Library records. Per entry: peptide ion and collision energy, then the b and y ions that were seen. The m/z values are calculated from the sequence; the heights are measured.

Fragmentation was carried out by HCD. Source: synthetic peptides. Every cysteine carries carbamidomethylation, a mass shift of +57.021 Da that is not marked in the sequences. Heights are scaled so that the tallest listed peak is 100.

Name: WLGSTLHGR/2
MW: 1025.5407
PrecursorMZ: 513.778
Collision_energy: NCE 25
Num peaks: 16
175.119 1 y1
232.140 5 y2
292.169 1 y5²⁺
300.171 21 b2
357.192 3 b3
364.196 12 y7²⁺
369.199 5 y3
398.211 1 b7²⁺
420.738 10 y8²⁺
444.224 1 b4
482.283 4 y4
583.331 6 y5
670.363 6 y6
727.385 100 y7
795.415 2 b7
840.469 14 y8

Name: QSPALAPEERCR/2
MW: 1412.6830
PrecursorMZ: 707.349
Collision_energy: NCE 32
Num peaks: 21
175.119 9 y1
216.098 13 b2
313.151 2 b3
335.150 8 y2
384.188 7 b4
423.698 12 y6²⁺
459.217 9 y7²⁺
491.251 12 y3
497.272 8 b5
515.759 8 y8²⁺
551.277 7 y9²⁺
568.309 7 b6
599.803 100 y10²⁺
620.293 15 b11²⁺
620.293 15 y4
643.320 23 y11²⁺
846.389 34 y6
917.426 20 y7
1030.510 7 y8
1101.547 3 y9
1198.600 14 y10

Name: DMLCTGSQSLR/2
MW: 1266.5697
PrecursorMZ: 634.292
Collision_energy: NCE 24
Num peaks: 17
175.119 7 y1
247.075 71 b2
288.203 5 y2
360.159 38 b3
375.235 11 y3
454.716 25 y8²⁺
503.294 7 y4
511.258 47 y9²⁺
520.189 11 b4
576.779 1 y10²⁺
590.326 13 y5
621.237 7 b5
647.347 55 y6
678.259 2 b6
748.395 90 y7
908.425 100 y8
1021.510 26 y9

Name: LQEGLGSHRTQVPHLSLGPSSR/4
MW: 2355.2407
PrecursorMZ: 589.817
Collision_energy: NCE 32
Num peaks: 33
175.119 9 y1
223.622 2 y4²⁺
242.150 41 b2
252.132 1 y5²⁺
262.151 1 y2
371.193 4 b3
403.211 2 b11³⁺
428.214 2 b4
436.234 1 b12³⁺
446.236 10 y4
477.262 6 y9²⁺
503.257 26 y5
512.286 2 y14³⁺
514.271 3 b14³⁺
525.788 28 y10²⁺
557.973 1 y15³⁺
605.991 16 y17³⁺
616.341 15 y6
643.685 6 y18³⁺
653.847 4 b12²⁺
662.692 45 y19³⁺
670.029 2 b19³⁺
685.352 2 b7
702.373 3 b13²⁺
703.373 42 y7
705.707 100 y20³⁺
748.393 18 y21³⁺
770.903 6 b14²⁺
816.457 17 y8
836.456 5 y15²⁺
908.482 5 y17²⁺
953.516 5 y9
1050.569 9 y10

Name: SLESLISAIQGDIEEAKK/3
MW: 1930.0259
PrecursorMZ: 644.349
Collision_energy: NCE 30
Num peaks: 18
147.113 5 y1
201.123 98 b2
330.166 33 b3
417.198 9 b4
530.282 8 b5
601.325 20 y11²⁺
644.841 76 y12²⁺
701.383 63 y13²⁺
717.414 7 y6
757.925 28 y14²⁺
801.435 61 b8
801.441 61 y15²⁺
865.962 100 y16²⁺
889.463 44 y8
1017.521 39 y9
1130.605 17 y10
1201.642 17 y11
1288.674 36 y12

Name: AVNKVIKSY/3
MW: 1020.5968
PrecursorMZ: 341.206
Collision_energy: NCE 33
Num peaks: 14
171.113 32 b2
182.081 77 y1
199.108 3 y3²⁺
269.113 50 y2
285.156 5 b3
369.231 11 y6²⁺
397.208 100 y3
426.253 14 y7²⁺
475.787 3 y8²⁺
510.292 42 y4
512.319 8 b5
609.361 25 y5
737.456 15 y6
851.499 5 y7

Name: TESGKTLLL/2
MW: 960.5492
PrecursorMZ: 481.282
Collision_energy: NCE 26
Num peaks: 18
132.102 24 y1
231.098 66 b2
245.186 12 y2
318.130 4 b3
358.270 1 y3
359.193 3 b7²⁺
366.237 1 y7²⁺
375.151 1 b4
415.735 5 b8²⁺
430.758 1 y8²⁺
503.246 2 b5
587.413 2 y5
604.294 2 b6
644.434 10 y6
717.378 24 b7
731.466 100 y7
830.462 22 b8
860.509 4 y8

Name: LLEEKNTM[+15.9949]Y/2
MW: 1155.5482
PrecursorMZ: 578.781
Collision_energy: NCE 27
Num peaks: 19
182.081 10 y1
227.175 48 b2
329.117 6 y2
356.218 6 b3
414.727 3 b7²⁺
430.164 2 y3
465.697 3 y7²⁺
485.261 2 b4
488.244 8 b8²⁺
522.239 8 y8²⁺
544.207 3 y4
613.356 1 b5
672.302 10 y5
727.398 2 b6
801.345 23 y6
828.446 6 b7
930.387 100 y7
975.482 8 b8
1043.471 15 y8

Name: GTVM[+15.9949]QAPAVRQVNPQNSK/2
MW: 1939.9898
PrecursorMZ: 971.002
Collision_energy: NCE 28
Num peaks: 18
234.145 4 y2
348.188 23 y3
405.180 4 b4
573.299 100 y5
604.276 23 b6
669.368 3 y12²⁺
687.342 33 y6
704.886 5 y13²⁺
768.916 12 y14²⁺
842.433 17 y15²⁺
854.433 4 b16²⁺
871.434 5 b9
897.949 12 b17²⁺
1070.570 19 y9
1254.662 17 b12
1337.728 60 y12
1368.705 55 b13
1408.766 12 y13

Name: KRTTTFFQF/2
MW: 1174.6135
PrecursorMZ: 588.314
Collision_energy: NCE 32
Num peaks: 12
166.086 34 y1
285.203 6 b2
294.145 19 y2
368.211 14 b6²⁺
386.251 3 b3
441.213 3 y3
441.745 22 b7²⁺
487.299 4 b4
505.775 26 b8²⁺
735.415 82 b6
882.483 100 b7
1010.542 21 b8

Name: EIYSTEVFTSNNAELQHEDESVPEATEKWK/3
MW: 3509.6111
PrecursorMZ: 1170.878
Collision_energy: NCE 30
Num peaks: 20
243.134 47 b2
333.192 24 y2
406.197 11 b3
461.287 14 y3
590.330 6 y4
691.377 15 y5
762.414 17 y6
822.388 6 b7
842.894 6 y14²⁺
988.510 100 y8
1174.610 9 y10
1221.064 9 y21²⁺
1271.579 17 b11
1271.588 17 y22²⁺
1303.653 13 y11
1345.122 15 y23²⁺
1394.657 6 y24²⁺
1418.680 5 y12
1547.722 6 y13
1684.781 12 y14

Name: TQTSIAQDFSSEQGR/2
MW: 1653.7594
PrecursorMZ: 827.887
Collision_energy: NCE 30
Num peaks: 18
175.119 9 y1
230.114 57 b2
232.140 5 y2
331.161 15 b3
360.199 10 y3
418.193 10 b4
489.242 8 y4
531.277 5 b5
576.274 11 y5
663.306 20 y6
713.334 4 y13²⁺
810.374 32 y7
925.401 37 y8
1053.460 45 y9
1124.497 100 y10
1237.581 23 y11
1324.613 26 y12
1425.661 38 y13

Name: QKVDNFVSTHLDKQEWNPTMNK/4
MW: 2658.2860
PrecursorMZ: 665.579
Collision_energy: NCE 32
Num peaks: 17
147.113 25 y1
261.156 24 y2
295.652 20 y5²⁺
392.196 18 y3
471.256 6 b4
493.244 18 y4
574.264 8 y9²⁺
590.297 100 y5
704.340 26 y6
752.367 19 y12²⁺
820.896 22 y13²⁺
871.420 9 y14²⁺
885.444 10 b15²⁺
890.419 19 y7
914.936 45 y15²⁺
964.470 18 y16²⁺
1019.461 8 y8